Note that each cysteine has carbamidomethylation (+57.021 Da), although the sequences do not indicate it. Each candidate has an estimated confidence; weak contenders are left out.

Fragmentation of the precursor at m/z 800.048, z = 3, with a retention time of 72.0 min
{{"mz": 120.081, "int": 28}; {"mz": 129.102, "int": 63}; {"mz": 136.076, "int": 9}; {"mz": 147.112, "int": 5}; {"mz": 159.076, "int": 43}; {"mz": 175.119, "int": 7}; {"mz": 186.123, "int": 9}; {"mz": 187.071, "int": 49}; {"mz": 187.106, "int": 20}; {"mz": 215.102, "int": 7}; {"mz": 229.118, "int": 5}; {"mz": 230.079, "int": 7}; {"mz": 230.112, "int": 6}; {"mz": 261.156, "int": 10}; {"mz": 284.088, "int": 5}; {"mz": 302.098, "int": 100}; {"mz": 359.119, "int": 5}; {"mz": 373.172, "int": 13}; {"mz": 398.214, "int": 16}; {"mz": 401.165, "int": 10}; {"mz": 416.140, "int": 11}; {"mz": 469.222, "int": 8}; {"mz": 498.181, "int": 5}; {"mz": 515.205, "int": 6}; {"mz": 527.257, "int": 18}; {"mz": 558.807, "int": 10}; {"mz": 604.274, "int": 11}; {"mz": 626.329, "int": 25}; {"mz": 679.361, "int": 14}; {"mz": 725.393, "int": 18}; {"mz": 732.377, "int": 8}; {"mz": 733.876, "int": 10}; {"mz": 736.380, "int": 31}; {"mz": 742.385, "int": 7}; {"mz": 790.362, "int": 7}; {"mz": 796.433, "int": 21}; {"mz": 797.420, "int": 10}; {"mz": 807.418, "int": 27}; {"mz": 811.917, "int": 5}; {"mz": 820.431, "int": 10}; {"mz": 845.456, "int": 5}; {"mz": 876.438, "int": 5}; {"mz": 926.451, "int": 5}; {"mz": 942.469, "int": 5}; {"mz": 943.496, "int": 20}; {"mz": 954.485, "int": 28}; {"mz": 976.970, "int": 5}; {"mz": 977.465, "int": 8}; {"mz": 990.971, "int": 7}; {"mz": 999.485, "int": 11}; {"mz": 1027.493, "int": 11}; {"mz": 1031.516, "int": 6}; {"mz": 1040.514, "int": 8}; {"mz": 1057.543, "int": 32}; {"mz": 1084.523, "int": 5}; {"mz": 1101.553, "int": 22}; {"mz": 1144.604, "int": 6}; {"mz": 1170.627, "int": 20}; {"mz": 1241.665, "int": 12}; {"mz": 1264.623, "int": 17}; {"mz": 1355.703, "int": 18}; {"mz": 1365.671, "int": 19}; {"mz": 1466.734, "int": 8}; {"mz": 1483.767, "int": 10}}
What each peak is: 147.112 is y1 +K, 261.156 is y2 +N, 398.214 is y3 +H, 527.257 is y4 +E, 626.329 is y5 +V, 725.393 is y6 +V, 796.433 is y7 +A, 943.496 is y8 +F, 1057.543 is y9 +N, 1170.627 is y10 +L, 1241.665 is y11 +A, 1355.703 is y12 +N, 1483.767 is y13 +Q, 742.385 is y13++, 820.431 is y15++ +GV, 942.469 is y17++ +DE, 999.485 is y18++ +N, 187.071 is b2 +DA, 302.098 is b3 +D, 401.165 is b4 +V, 515.205 is b5 +N, 129.102 is y1-H2O, 1040.514 is y9-NH3, 1466.734 is y13-NH3, 733.876 is y13-NH3++, 811.917 is y15-NH3++, 876.438 is y16-NH3++, 990.971 is y18-NH3++, 284.088 is b3-H2O, 498.181 is b5-NH3, 159.076 is a2, 373.172 is a4, 187.106 is internal-DV-CO, 215.102 is internal-DV, 229.118 is internal-VE, 230.079 is internal-ND, 359.119 is internal-NDE, 416.140 is internal-NDEG, 120.081 is imm(F)
Peptide call: DADVNDEGVQNALNFAVVEHNK
Posterior probability: 99%
Also possible: -
Share of listed intensity explained: 70% | Bond coverage: 18 of 21 | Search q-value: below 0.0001 | From protein: Cystatin C (amyloid angiopathy and cerebral hemorrhage) (A0A8C4DDY2) | Precursor neutral mass: 2397.122 Da | Order taken from the database: D1-A2, D6-E7, G8-V9

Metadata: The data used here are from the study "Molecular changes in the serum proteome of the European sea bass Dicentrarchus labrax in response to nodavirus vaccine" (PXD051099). The biological material was derived from Dicentrarchus labrax. Conditions of this sample: material: blood serum. Protease used: trypsin. What were the spectra measured on? Orbitrap Exploris 480.